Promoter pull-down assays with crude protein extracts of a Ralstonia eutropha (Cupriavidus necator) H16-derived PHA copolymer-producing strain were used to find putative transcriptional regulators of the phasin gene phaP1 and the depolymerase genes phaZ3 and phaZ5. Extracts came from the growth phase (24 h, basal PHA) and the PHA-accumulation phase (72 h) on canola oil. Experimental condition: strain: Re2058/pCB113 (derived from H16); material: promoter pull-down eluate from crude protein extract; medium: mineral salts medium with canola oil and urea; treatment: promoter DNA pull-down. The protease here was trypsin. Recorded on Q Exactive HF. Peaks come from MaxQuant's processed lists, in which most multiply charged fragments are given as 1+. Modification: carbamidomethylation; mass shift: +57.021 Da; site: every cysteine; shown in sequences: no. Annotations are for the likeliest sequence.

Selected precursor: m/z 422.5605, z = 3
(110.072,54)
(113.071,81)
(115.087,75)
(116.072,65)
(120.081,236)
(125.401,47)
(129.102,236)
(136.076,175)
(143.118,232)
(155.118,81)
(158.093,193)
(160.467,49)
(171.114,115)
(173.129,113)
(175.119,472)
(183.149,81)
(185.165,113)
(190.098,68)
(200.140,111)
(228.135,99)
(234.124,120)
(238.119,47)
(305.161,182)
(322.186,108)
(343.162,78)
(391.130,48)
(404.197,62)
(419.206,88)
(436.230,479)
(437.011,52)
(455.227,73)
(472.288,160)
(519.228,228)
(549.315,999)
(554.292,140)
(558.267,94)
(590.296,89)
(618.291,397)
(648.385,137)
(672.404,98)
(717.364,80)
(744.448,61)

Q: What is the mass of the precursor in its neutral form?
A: Subtract 1.00728 from the m/z and multiply the result by 3: 1264.660 Da.

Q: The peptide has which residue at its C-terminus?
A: Arginine, written R.

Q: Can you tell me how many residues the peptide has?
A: Residues: 11.

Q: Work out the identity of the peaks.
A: 120.08 = imm. F | 158.09 = y(1)-NH3 | 175.12 = y(1) | 200.14 = internal LN-CO | 228.14 = internal LN | 305.16 = a(3) | 322.19 = y(2) | 343.16 = internal GADV | 391.13 = internal M[Oxidation]GAD | 404.20 = b(4) | 419.21 = y(3)-NH3 | 436.23 = y(3) | 455.23 = b(5)-CH4SO | 519.23 = b(5) | 549.32 = y(4) | 554.29 = b(6)-CH4SO | 590.30 = a(6) | 618.29 = b(6) | 648.39 = y(5) | 717.36 = b(7)

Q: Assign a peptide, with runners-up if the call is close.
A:
1) KM[Oxidation]GADVVLNFR: 0.99

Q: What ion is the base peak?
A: The signal at m/z 549.315 is annotated y(4): the last 4 residues (LNFR), charge 1+.

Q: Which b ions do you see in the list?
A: b4, b5, b6 and b7.

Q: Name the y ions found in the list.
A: y1, y2, y3, y4 and y5.

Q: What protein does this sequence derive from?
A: Alcohol dehydrogenase (adh, Q0KDL6), residues 226 to 236.